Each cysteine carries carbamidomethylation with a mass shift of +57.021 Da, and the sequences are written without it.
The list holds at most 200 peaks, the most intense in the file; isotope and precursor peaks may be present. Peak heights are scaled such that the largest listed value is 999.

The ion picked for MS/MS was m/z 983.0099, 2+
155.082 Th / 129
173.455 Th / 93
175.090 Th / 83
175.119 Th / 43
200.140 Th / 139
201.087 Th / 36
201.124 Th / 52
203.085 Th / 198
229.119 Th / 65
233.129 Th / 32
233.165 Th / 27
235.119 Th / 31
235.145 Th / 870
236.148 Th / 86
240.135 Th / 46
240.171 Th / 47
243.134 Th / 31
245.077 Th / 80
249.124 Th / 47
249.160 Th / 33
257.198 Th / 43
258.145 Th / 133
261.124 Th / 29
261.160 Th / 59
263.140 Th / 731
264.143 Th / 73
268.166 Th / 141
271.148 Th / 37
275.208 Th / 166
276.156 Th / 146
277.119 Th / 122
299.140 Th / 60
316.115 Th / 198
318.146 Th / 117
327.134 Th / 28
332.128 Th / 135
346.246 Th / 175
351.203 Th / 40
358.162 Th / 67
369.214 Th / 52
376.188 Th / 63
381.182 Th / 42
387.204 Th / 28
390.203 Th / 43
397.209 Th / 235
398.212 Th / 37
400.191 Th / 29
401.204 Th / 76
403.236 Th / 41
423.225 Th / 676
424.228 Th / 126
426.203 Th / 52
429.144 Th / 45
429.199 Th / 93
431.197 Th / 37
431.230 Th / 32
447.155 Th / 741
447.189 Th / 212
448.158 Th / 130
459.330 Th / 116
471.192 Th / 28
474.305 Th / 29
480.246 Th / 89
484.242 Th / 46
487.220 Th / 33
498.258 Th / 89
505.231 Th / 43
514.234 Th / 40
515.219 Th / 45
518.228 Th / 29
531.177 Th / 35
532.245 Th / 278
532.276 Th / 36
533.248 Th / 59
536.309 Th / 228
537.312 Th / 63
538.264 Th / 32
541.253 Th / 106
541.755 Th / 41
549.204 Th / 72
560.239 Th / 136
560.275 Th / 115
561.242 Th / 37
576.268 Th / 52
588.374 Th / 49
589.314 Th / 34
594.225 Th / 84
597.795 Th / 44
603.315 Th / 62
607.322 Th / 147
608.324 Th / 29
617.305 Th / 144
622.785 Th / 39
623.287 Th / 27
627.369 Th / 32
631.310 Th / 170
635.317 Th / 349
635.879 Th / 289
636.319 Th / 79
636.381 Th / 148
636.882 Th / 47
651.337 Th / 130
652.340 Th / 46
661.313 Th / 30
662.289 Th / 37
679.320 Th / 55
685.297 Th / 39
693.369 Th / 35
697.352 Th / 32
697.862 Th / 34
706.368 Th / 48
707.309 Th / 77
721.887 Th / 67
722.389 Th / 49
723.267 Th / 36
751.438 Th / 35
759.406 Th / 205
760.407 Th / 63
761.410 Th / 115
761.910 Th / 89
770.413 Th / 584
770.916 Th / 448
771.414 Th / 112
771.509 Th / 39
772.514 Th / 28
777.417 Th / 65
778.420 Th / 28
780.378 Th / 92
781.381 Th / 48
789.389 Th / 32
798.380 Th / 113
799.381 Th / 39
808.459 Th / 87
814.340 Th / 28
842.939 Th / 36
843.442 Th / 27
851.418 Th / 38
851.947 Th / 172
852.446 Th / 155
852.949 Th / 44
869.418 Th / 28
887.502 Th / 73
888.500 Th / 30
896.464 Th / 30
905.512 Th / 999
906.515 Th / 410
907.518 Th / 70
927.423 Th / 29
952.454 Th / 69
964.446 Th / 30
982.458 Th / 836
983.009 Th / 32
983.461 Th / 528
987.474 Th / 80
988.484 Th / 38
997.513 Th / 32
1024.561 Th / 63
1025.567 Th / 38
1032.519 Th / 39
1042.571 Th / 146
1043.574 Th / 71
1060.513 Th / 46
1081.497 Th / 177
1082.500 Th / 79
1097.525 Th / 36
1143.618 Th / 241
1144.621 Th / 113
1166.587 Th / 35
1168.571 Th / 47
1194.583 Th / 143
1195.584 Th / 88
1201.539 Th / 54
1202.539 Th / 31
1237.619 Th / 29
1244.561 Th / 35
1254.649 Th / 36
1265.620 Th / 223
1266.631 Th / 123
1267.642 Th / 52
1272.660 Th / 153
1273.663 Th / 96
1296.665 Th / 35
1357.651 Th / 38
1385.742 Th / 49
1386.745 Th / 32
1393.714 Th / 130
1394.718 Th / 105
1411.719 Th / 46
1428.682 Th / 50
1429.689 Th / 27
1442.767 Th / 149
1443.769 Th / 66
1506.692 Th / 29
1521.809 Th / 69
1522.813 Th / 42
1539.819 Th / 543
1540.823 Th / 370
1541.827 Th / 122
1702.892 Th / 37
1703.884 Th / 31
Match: VYYPGLETHPGYEIAKK (99%)
Modifications: none; Elemental formula: C93H137N21O26; Bonds covered: 14 of 16; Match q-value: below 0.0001; Organism: Fusobacterium nucleatum; Measured neutral mass: 1964.005 Da; Residues whose order the peaks leave open: V1-Y2
Peak labels: [(275.208, "y2"), (346.246, "y3"), (459.330, "y4"), (588.374, "y5"), (751.438, "y6"), (808.459, "y7"), (905.512, "y8"), (1042.571, "y9"), (1143.618, "y10"), (1272.660, "y11"), (1385.742, "y12"), (1442.767, "y13"), (721.887, "y13^2"), (1539.819, "y14"), (770.413, "y14^2"), (1702.892, "y15"), (851.947, "y15^2"), (263.140, "b2"), (426.203, "b3"), (693.369, "b6"), (1060.513, "b9"), (1506.692, "b13"), (257.198, "y2-H2O"), (887.502, "y8-H2O"), (1024.561, "y9-H2O"), (1254.649, "y11-H2O"), (1521.809, "y14-H2O"), (761.410, "y14-H2O^2"), (842.939, "y15-H2O^2"), (235.145, "a2"), (1032.519, "a9"), (983.009, "prec^2"), (268.166, "internal PGL"), (318.146, "internal YPG"), (397.209, "internal PGLE"), (401.204, "internal GLET"), (431.230, "internal YPGL"), (447.189, "internal PGYE"), (498.258, "internal PGLET"), (560.275, "internal PGYEI"), (631.310, "internal PGYEIA"), (635.317, "internal PGLETH"), (236.148, "a2 M+1"), (264.143, "b2 M+1"), (398.212, "internal PGLE M+1"), (636.319, "internal PGLETH M+1"), (722.389, "y13^2 M+1"), (761.910, "y14-H2O^2 M+1"), (770.916, "y14^2 M+1"), (771.414, "y14^2 M+2"), (843.442, "y15-H2O^2 M+1"), (852.446, "y15^2 M+1"), (852.949, "y15^2 M+2"), (888.500, "y8-H2O M+1"), (906.515, "y8 M+1"), (907.518, "y8 M+2"), (1025.567, "y9-H2O M+1"), (1043.574, "y9 M+1"), (1144.621, "y10 M+1"), (1273.663, "y11 M+1"), (1386.745, "y12 M+1"), (1443.769, "y13 M+1"), (1522.813, "y14-H2O M+1"), (1540.823, "y14 M+1"), (1541.827, "y14 M+2"), (1703.884, "y15 M+1")]

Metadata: The sample was obtained from Fusobacterium nucleatum subsp. nucleatum ATCC 23726. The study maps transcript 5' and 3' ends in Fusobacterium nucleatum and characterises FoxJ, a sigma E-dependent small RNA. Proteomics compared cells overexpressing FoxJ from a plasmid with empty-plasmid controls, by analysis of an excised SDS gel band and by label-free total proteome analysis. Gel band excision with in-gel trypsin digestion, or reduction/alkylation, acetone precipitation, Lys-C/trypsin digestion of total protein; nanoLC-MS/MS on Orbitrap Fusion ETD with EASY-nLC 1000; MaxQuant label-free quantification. Sample details: strain: ATCC 23726; material: cells; genome: NZ_CP028109.1. The digest was prepared with trypsin. Acquired on Orbitrap Fusion with HCD.